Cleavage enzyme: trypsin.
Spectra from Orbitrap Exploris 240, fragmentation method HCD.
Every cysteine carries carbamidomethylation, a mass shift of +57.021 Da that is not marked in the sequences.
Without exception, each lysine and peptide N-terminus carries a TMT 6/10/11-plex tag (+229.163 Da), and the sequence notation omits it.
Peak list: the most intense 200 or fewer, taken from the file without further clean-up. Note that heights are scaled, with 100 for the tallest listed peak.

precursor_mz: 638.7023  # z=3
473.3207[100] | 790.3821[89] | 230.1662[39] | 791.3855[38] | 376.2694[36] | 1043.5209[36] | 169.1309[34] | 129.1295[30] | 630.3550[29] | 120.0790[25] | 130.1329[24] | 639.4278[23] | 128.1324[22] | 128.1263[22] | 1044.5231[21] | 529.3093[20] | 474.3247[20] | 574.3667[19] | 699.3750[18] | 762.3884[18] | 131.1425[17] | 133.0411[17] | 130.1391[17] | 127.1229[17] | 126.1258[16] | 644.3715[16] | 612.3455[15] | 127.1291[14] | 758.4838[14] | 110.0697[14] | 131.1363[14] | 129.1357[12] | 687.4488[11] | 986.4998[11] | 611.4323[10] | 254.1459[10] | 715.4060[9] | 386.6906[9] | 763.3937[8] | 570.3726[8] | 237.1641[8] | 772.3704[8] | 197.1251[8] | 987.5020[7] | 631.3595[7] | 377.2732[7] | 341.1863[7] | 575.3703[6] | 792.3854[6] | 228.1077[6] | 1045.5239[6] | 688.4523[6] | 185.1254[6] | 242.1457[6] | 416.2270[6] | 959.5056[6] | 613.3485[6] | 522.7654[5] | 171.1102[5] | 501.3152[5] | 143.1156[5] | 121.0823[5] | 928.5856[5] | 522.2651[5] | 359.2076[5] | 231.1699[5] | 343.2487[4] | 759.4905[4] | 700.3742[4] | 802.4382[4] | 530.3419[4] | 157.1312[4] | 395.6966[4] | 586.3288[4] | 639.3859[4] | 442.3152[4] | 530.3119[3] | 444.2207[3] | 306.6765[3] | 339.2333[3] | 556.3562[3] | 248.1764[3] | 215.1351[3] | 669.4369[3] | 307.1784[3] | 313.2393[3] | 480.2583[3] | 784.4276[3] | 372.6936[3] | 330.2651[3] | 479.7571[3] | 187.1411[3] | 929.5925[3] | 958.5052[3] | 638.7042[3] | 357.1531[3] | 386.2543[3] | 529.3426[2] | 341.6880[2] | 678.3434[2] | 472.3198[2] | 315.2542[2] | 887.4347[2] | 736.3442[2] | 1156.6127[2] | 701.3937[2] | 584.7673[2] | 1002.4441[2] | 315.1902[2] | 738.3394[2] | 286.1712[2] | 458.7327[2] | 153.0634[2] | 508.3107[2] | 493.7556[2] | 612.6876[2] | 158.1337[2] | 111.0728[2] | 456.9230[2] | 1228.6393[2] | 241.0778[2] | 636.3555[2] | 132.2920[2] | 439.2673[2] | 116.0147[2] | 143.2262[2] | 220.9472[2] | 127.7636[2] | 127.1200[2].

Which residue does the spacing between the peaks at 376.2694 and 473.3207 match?
Here the gap is 97.0513, a match for proline (P) with its residue mass of 97.0528.

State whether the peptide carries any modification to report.
None to report.

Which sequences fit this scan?
EGLTCPVGIALTPK - 99%

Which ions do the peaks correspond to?
376.2694,y1
473.3207,y2
237.1641,y2^2
574.3667,y3
687.4488,y4
758.4838,y5
928.5856,y7
359.2076,b1
416.2270,b2
529.3093,b3
630.3550,b4
790.3821,b5
887.4347,b6
986.4998,b7
1043.5209,b8
1156.6127,b9
556.3562,y3-H2O
669.4369,y4-H2O
612.3455,b4-H2O
772.3704,b5-H2O
501.3152,a3
762.3884,a5
958.5052,a7
143.1156,int. GL-CO
157.1312,int. IA-CO
169.1309,int. PV-CO
171.1102,int. GL
185.1254,int. IA
187.1411,int. LT-CO
197.1251,int. PV
215.1351,int. LT
242.1457,int. GIA
254.1459,int. PVG
286.1712,int. ALT
357.1531,int. CPV
133.0411,immonium C(cam)
230.1662,cleaved tag
126.1258,tag reporter
127.1200,tag reporter
127.1229,tag reporter
127.1291,tag reporter
128.1263,tag reporter
128.1324,tag reporter
129.1295,tag reporter
129.1357,tag reporter
130.1329,tag reporter
130.1391,tag reporter
131.1363,tag reporter
131.1425,tag reporter
231.1699,cleaved tag isotope
377.2732,y1 isotope
474.3247,y2 isotope
530.3119,b3 isotope
575.3703,y3 isotope
613.3485,b4-H2O isotope
631.3595,b4 isotope
688.4523,y4 isotope
759.4905,y5 isotope
763.3937,a5 isotope
791.3855,b5 isotope
792.3854,b5 2nd isotope
929.5925,y7 isotope
987.5020,b7 isotope
1044.5231,b8 isotope
1045.5239,b8 2nd isotope

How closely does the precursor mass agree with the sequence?
A theoretical m/z of 638.7093 puts the error at -11.0 ppm.